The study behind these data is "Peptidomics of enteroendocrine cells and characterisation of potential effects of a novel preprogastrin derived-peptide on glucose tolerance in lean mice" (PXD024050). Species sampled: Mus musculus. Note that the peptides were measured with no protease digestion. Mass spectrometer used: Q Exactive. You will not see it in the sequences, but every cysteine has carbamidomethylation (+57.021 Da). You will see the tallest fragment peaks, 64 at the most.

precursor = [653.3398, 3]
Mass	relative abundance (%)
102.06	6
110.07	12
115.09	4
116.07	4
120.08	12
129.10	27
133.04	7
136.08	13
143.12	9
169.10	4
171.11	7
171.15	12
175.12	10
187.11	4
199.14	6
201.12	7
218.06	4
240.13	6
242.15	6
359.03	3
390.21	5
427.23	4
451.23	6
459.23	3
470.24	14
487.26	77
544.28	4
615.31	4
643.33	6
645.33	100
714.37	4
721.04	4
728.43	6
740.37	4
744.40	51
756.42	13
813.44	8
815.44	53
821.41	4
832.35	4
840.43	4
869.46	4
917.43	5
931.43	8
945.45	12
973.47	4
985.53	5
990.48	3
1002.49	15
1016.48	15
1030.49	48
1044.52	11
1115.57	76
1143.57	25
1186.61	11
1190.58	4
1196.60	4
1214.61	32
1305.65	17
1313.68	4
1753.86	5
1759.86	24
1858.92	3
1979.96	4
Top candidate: VVCRQLGCGLAVSAPGSAR, 99%
Molecular formula: C80H140N28O25S2
Precursor mass error: -0.5 ppm
Cleavages seen: 13 of 18
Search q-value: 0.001
Species: Mus musculus
Stretches of unproven order: C3-Q5, S13-A14, G16-A18
Fragment annotation:
- imm(C(cam)), 133.04
- internal LG-CO, 143.12
- internal AP, 169.10
- internal LG, 171.11
- a2+, 171.15
- y1+, 175.12
- internal VS, 187.11
- b2+, 199.14
- internal GC, 218.06
- internal QL, 242.15
- y4+, 390.21
- y5-NH3+, 470.24
- y5+, 487.26
- b5+, 643.33
- y7+, 645.33
- a6+, 728.43
- y8+, 744.40
- b6+, 756.42
- b7+, 813.44
- y9+, 815.44
- b8+, 973.47
- y11+, 985.53
- a9+, 1002.49
- b9+, 1030.49
- b10+, 1143.57
- a11+, 1186.61
- b11-H2O+, 1196.60
- b11+, 1214.61
- b12+, 1313.68
- y17+, 1759.86
- y18+, 1858.92